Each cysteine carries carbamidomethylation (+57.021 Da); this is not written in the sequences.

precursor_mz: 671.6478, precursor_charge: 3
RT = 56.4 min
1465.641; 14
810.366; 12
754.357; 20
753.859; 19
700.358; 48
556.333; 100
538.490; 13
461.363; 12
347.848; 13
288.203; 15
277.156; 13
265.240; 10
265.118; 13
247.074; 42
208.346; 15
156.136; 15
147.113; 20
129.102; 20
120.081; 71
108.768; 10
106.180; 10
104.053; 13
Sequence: no reliable match
Observed mass: 2011.922 Da

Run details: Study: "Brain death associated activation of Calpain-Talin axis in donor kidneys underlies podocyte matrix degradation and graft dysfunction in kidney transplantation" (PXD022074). The sample was sourced from Homo sapiens. Recorded for this sample: run type: fraction series; material: kidney cortex biopsy, pooled; fraction: gel slice 24. Proteolytic enzyme: trypsin. Acquisition was done on Q Exactive HF.